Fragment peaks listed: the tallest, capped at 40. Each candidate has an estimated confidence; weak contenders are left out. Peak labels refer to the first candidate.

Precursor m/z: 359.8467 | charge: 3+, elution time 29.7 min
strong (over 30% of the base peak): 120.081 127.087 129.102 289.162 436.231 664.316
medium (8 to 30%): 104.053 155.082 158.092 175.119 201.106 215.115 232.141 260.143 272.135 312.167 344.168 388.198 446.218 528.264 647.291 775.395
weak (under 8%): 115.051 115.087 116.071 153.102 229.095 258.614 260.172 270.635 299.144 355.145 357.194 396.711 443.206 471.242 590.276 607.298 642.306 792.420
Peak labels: y1+ +R = 175.119 | y2+ +G = 232.141 | y3+ +G = 289.162 | y4+ +F = 436.231 | y6+ +GN = 607.298 | y7+ +G = 664.316 | y8+ +K = 792.420 | y8++ = 396.711 | b2+ +GP = 155.082 | b5+ +MKG = 471.242 | b6+ +G = 528.264 | b7+ +N = 642.306 | y1-NH3+ = 158.092 | y2-NH3+ = 215.115 | y3-NH3+ = 272.135 | y6-NH3+ = 590.276 | y7-NH3+ = 647.291 | y8-NH3+ = 775.395 | y8-NH3++ = 388.198 | b10-H2O++ = 443.206 | a2+ = 127.087 | GG internal = 115.051 | GGN internal = 229.095 | MK internal = 260.143 | PMK internal = 357.194 | imm M = 104.053 | imm F = 120.081
Likeliest peptide: GPMKGGNFGGR - almost certain
Theoretical neutral mass: 1076.5185 Da | Error: -0.3 ppm

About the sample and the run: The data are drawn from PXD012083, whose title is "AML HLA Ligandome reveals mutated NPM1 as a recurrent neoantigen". The analysed material came from Homo sapiens. Recorded for this sample: material: peripheral blood mononuclear cells; clinical group: acute myeloid leukemia; extract: HLA-bound peptides (immunoprecipitation). Which protease was used? None; the peptides were measured undigested. Fragmentation was carried out by HCD.